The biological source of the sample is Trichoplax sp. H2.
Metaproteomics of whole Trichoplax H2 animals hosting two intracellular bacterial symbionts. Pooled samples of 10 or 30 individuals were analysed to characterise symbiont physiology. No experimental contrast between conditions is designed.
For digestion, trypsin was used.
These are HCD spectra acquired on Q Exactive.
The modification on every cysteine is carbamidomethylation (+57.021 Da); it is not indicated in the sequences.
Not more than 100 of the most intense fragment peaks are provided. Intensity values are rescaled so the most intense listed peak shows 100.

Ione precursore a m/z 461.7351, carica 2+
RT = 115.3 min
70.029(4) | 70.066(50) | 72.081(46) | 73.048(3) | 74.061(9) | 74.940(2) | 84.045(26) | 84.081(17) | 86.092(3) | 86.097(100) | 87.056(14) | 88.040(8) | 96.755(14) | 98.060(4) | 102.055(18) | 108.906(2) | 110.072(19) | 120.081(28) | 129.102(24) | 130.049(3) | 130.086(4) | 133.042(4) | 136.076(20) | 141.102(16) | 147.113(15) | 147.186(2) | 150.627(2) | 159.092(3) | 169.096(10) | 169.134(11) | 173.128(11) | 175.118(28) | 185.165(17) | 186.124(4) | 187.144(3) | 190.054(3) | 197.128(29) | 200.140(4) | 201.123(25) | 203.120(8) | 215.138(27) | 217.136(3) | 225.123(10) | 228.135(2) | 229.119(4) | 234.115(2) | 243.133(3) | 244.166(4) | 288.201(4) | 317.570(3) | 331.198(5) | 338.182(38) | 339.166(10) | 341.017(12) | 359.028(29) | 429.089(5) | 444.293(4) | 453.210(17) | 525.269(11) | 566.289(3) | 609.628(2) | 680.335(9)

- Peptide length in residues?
  The peptide has 7 residues.

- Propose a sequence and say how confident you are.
  ELNIDYR (98%)

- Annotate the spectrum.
  84.045 [imm. E-H2O] | 86.097 [imm. L/I] | 87.056 [imm. N] | 88.040 [imm. D] | 102.055 [a1] | 136.076 [imm. Y] | 175.118 [y1] | 215.138 [a2] | 225.123 [b2-H2O] | 243.133 [b2] | 338.182 [y2] | 339.166 [b3-H2O] | 453.210 [y3] | 566.289 [y4] | 680.335 [y5]

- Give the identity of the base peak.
  The peak at m/z 86.097 is assigned to imm. L/I, which represents the immonium ion of leucine or isoleucine.

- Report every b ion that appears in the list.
  b2.